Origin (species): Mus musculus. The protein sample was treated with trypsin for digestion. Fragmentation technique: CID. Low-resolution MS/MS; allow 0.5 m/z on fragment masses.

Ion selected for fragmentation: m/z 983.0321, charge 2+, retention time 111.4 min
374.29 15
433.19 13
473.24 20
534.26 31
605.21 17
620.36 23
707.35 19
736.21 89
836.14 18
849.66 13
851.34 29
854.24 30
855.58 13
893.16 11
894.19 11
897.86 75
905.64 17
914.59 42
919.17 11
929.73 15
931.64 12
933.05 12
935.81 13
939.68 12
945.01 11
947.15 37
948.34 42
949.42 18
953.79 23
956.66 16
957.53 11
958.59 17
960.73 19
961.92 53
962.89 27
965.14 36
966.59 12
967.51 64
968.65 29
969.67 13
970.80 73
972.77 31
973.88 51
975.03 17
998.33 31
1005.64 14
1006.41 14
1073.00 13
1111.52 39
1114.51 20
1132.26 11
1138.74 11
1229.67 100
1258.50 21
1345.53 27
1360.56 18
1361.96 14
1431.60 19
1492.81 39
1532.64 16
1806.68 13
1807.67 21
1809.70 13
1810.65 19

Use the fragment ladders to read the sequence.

The precursor is at m/z 983.0321, its charge is 2+, and its neutral mass is 1964.050 Da.

Take water plus a proton (19.018) as the start and read the y series from the C-terminus:
y2 433.19: +414.17 = tentatively G + K(+229.16), order unknown
y3 534.26: +101.07 = T
y4 605.21: +70.95 = A
y5 736.21: +131.00 = M
y6 851.34: +115.13 = D
y7 998.33: +146.99 = F
y8 1111.52: +113.19 = L/I
y9 1258.50: +146.98 = F
y10 1345.53: +87.03 = S
y11 1492.81: +147.28 = F
What is left from the last y ion to MH+: 472.25 = tentatively D + Q, or E + N, or G + W, or R + S, after taking off the terminal +229.16, order unknown

For the b series, read from the N-terminus and start from a proton (1.007):
b2 374.29: +373.28 = tentatively G + S, after taking off the terminal +229.16, order unknown
b3 473.24: +98.95 = V
b4 620.36: +147.12 = F
b5 707.35: +86.99 = S
b6 854.24: +146.89 = F
b7 967.51: +113.27 = L/I
b8 1114.51: +147.00 = F
b9 1229.67: +115.16 = D
b10 1360.56: +130.89 = M
b11 1431.60: +71.04 = A
b12 1532.64: +101.04 = T
Remaining mass between the last b ion and MH+ - H2O: 414.41 = tentatively G + K(+229.16), order unknown

Combined: (373.28 Da)VFSFLFDMAT(414.17 Da). These steps give only the mass of each gap. Leu and Ile weigh the same, so both are written L.

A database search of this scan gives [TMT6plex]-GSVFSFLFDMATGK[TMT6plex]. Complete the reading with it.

373.28: [TMT6plex]-GS, 373.216 by calculation
414.17: GK[TMT6plex], 414.279 by calculation
Total: 1964.048 Da calculated, 1964.050 Da from the precursor.

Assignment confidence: very strong
Matched peaks: {"b2": 374.29, "y2": 433.19, "b3": 473.24, "y3": 534.26, "y4": 605.21, "b4": 620.36, "b5": 707.35, "y5": 736.21, "y6": 851.34, "b6": 854.24, "b7": 967.51, "b7 isotope": 968.65, "p-H2O²⁺": 973.88, "y7": 998.33, "y8": 1111.52, "b8": 1114.51, "b9": 1229.67, "y9": 1258.50, "y10": 1345.53, "b10": 1360.56, "b11": 1431.60, "y11": 1492.81, "b12": 1532.64}